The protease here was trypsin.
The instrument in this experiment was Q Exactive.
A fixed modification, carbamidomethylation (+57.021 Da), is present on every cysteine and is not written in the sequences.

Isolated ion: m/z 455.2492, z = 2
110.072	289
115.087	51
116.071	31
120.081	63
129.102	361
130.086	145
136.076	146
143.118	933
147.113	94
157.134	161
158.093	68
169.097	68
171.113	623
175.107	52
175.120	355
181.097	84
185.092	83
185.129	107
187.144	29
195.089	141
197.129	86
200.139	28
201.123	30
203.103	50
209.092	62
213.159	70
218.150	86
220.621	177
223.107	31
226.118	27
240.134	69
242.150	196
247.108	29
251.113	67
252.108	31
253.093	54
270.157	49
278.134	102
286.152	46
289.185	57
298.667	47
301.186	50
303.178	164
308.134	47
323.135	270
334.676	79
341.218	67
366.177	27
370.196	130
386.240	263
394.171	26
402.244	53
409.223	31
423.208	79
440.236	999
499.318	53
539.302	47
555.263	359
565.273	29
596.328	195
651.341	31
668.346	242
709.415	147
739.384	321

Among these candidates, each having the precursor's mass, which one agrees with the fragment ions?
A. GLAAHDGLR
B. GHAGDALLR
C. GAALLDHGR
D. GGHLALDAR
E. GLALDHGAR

Choose E, GLALDHGAR. Matched b and y fragment ions: 8 for A, 2 for B, 1 for C, 2 for D and 12 for E.

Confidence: high
Fragment annotation:
110.072: immonium H
143.118: a2
157.134: internal-LA-CO
158.093: y1-NH3
171.113: b2
175.120: y1
185.129: internal-LA
195.089: internal-HG
220.621: y4++
242.150: b3
253.093: internal-DH
278.134: y5++
286.152: y3-NH3
303.178: y3
334.676: y6++
366.177: internal-LDH
370.196: y7++
423.208: y4-NH3
440.236: y4
555.263: y5
668.346: y6
739.384: y7